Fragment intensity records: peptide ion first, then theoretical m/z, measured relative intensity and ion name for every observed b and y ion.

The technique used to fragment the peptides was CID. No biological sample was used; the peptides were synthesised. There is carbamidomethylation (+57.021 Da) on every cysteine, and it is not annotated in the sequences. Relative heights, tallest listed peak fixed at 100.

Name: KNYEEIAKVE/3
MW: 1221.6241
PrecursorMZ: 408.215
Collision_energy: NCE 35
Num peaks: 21
148.060 9 y1+
223.634 3 y4++
243.145 2 b2+
247.129 4 y2+
268.129 4 b4++
280.176 28 y5++
332.650 15 b5++
344.697 7 y6++
375.224 30 y3+
389.193 39 b6++
424.711 8 b7++
446.261 100 y4+
488.759 1 b8++
490.750 2 y8++
535.251 14 b4+
538.293 53 b9++
547.772 3 y9++
559.345 23 y5+
664.294 61 b5+
688.388 3 y6+
777.378 2 b6+

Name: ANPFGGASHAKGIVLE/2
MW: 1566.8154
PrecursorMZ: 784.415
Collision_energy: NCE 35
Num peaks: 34
261.145 5 y2+
360.213 4 y3+
420.193 1 b9++
430.208 4 b4+
487.230 2 b5+
512.793 2 y10++
519.759 2 b11++
530.318 2 y5+
544.251 2 b6+
548.270 4 b12++
569.814 3 y12++
604.812 15 b13++
615.289 5 b7+
643.349 1 y13++
654.346 47 b14++
658.413 7 y6+
691.875 100 y14++
702.321 12 b8+
710.888 81 b15++
729.451 7 y7+
748.896 3 y15++
839.379 6 b9+
866.509 6 y8+
910.417 7 b10+
953.541 11 y9+
1024.579 5 y10+
1038.512 12 b11+
1081.600 7 y11+
1095.533 2 b12+
1138.621 16 y12+
1208.617 28 b13+
1285.690 2 y13+
1307.686 11 b14+
1382.743 3 y14+

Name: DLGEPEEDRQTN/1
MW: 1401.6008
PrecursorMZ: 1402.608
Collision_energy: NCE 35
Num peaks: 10
518.268 13 y4+
633.295 5 y5+
762.338 6 y6+
988.433 40 y8+
1041.448 8 b9+
1117.476 1 y9+
1169.507 2 b10+
1174.497 8 y10+
1270.555 76 b11+
1287.581 100 y11+

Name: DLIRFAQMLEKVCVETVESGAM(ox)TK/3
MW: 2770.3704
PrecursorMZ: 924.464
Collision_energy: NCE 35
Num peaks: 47
395.196 5 y3+
466.233 3 y4+
470.226 5 y9++
488.258 8 b8++
498.303 8 b4+
523.254 11 y5+
544.800 3 b9++
610.286 29 y6+
645.372 8 b5+
664.297 5 y12++
673.368 5 b11++
713.831 29 y13++
716.409 16 b6+
722.903 82 b12++
739.329 37 y7+
777.879 16 y14++
802.918 21 b13++
838.398 45 y8+
842.400 13 y15++
844.468 37 b7+
852.452 18 b14++
898.942 16 y16++
939.445 24 y9+
964.462 8 y17++
967.497 8 b16++
975.508 45 b8+
1017.032 18 b17++
1028.492 5 y18++
1064.010 5 y19++
1068.488 55 y10+
1081.553 26 b18++
1088.592 63 b9+
1125.069 8 b19++
1137.544 5 y20++
1153.580 11 b20++
1167.556 32 y11+
1189.098 18 b21++
1215.595 5 y21++
1217.635 100 b10+
1262.616 11 b22++
1272.137 8 y22++
1313.140 8 b23++
1327.587 53 y12+
1328.679 29 y23++
1345.730 21 b11+
1426.655 24 y13+
1444.798 8 b12+